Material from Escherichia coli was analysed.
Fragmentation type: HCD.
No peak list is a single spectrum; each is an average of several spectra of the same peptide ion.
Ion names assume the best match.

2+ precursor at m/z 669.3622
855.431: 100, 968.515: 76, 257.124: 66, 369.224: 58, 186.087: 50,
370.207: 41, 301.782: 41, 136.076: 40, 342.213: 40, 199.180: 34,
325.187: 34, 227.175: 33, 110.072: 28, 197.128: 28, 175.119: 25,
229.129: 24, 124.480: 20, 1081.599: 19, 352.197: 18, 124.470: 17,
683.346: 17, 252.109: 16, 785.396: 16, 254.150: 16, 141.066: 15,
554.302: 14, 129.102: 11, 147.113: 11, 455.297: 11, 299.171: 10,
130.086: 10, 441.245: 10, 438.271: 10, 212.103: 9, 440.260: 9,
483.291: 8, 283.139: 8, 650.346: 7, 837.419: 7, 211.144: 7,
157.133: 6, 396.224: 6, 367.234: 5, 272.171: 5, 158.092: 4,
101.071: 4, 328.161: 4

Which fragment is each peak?
- 158.092: a3
- 175.119: y1
- 186.087: b3
- 199.180: int(LL-CO)
- 227.175: int(LL)
- 229.129: a4
- 257.124: b4
- 272.171: y2
- 283.139: int(NAP)
- 342.213: a5
- 352.197: b5-H2O
- 369.224: y3
- 370.207: b5
- 440.260: y4
- 455.297: a6
- 483.291: b6
- 554.302: y5
- 683.346: y6
- 837.419: y8-H2O
- 855.431: y8
- 968.515: y9
- 1081.599: y10

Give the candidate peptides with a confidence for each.
GGAALLATENAPPR (99%)